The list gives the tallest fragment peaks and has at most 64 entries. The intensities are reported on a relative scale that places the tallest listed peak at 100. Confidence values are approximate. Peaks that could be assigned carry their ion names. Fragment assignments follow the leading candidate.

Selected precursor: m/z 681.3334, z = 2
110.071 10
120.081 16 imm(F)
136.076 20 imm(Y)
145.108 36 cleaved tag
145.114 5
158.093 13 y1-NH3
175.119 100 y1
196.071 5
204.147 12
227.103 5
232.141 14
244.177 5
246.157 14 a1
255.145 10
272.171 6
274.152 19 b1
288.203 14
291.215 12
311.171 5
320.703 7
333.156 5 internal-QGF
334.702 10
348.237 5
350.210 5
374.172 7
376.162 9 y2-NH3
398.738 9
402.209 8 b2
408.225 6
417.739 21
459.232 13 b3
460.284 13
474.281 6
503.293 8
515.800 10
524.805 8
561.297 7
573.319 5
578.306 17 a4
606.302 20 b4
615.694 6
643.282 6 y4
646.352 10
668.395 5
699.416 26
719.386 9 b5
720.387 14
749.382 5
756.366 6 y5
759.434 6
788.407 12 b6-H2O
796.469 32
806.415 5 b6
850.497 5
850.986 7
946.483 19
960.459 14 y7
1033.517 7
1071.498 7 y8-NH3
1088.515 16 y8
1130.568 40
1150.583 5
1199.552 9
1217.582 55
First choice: (+144.10)-EQGFLSYW(+31.99)R (prob. 0.90)
Precursor error: -0.8 ppm | Cleavages seen: 7 of 8 | Taxon: Mus musculus | Observed mass: 1360.652 Da | Stretches of unproven order: Y7-W8

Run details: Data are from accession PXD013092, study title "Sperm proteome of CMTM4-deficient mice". Sampled organism(s): Mus musculus. Recorded for this sample: material: sperm; itraq mix: Cmtm4 knockout and wild type. Protein cleavage by trypsin. These spectra were measured on Q Exactive.